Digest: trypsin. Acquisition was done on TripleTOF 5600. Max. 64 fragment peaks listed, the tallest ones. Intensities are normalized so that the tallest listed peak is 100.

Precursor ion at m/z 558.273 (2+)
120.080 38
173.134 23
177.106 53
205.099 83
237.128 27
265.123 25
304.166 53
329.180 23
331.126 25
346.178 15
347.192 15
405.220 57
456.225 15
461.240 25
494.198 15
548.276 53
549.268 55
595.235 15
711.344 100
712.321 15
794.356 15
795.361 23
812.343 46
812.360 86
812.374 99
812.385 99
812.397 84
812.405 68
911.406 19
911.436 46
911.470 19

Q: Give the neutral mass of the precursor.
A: 1114.531 Da, the result of (m/z minus 1.00728) times 2.

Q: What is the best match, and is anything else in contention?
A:
* GFVTYSNEAK (prob. 0.99)

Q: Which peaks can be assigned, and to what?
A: 711.344 y6; 812.374 y7; 205.099 b2; 405.220 b4; 549.268 precursor-H2O^2; 177.106 a2; 304.166 b3; 548.276 y5; 911.436 y8; 120.080 imm. F; 331.126 internal SNE; 461.240 y4; 329.180 y3-H2O; 795.361 y7-NH3; 347.192 y3; 456.225 y8^2; 794.356 y7-H2O

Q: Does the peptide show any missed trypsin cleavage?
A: None.